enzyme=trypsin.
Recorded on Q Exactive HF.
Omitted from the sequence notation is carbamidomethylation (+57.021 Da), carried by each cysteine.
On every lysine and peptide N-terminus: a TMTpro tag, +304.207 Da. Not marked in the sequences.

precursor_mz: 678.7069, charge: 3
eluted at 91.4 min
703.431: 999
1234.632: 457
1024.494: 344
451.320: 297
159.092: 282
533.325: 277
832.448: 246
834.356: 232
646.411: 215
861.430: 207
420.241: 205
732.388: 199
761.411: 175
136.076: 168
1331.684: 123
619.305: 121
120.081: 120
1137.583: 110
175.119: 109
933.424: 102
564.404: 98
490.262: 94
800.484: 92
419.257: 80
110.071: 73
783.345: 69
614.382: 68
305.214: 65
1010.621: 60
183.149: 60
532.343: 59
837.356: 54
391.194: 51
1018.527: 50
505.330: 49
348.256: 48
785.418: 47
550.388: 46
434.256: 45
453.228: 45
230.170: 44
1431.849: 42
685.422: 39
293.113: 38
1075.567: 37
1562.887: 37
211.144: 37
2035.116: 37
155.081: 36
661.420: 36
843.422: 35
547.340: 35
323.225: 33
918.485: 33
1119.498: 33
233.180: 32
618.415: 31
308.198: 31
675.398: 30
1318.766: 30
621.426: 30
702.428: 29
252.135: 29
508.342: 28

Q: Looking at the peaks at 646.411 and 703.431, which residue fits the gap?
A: A residue mass of 57.021, that of glycine (G), matches the observed gap of 57.020.

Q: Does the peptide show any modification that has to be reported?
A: No modification to report.

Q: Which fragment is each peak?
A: 136.076 (Imm-Y), 155.081 (internal GP), 175.119 (y1), 183.149 (internal PL-CO), 211.144 (internal PL), 252.135 (internal GPP), 293.113 (internal YE), 305.214 (tag ion), 308.198 (internal PPL), 391.194 (y3), 420.241 (b1), 490.262 (y4), 505.330 (a2), 533.325 (b2), 618.415 (a3), 619.305 (y5), 646.411 (b3), 685.422 (b4-H2O), 703.431 (b4), 732.388 (y6), 800.484 (b5), 843.422 (y7-H2O), 861.430 (y7), 1010.621 (b7), 1024.494 (y8), 1137.583 (y9), 1234.632 (y10), 1331.684 (y11)

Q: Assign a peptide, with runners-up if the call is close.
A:
1. DILGPPLYELEVSER [99%]

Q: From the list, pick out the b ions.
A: b1, b2, b3, b4, b5 and b7.

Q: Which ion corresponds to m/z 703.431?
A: The peak at m/z 703.431 is assigned to b4, which represents the first 4 residues (DILG), charge 1+.

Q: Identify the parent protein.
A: Lon protease homolog 2, peroxisomal (Lonp2, Q3MIB4), residues 636 to 650 (other genes whose proteins hold it: 1).

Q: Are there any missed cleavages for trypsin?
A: It has none.